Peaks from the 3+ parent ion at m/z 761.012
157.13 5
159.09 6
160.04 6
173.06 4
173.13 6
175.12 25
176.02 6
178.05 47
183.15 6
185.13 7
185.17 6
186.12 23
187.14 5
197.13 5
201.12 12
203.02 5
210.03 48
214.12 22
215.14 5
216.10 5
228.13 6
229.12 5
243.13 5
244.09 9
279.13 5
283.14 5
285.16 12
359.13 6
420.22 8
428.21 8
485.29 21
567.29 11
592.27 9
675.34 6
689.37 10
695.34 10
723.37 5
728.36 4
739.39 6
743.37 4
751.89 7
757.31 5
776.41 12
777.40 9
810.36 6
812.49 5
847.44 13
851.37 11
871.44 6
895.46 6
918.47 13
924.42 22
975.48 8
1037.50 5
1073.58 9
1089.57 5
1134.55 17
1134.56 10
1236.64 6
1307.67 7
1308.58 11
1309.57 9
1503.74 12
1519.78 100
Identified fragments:
175.12 → y1 +R
420.22 → y4 +ASS
567.29 → y5 +F
695.34 → y6 +Q
810.36 → y7 +D
924.42 → y8 +N
1037.50 → y9 +L
1134.56 → y10 +P
359.13 → b3-NH3
Candidate: NNFNQGVEEDPLNDQFASSR
Reliability: 90%
Modified residues: none; Formula: C95H141N29O37; Theoretical neutral mass: 2280.0043 Da; Cleavages seen: 8 of 19; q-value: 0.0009; Protein's organism: Saccharomyces cerevisiae

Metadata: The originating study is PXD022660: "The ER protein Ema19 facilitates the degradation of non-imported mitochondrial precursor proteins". The study covers Chlamydomonas reinhardtii and Saccharomyces cerevisiae. The study asks how the ER membrane protein Ema19 affects the fate of mitochondrial precursor proteins that fail to be imported in yeast. Recorded for this sample: material: cell lysate; medium: full medium with 2% glucose; extract: GFP-Trap co-immunoprecipitation, on-bead tryptic digest. The digest was prepared with trypsin. Mass spectrometer used: Q Exactive HF. Processing: isotope clusters collapsed and converted to charge 1; other peaks left as measured.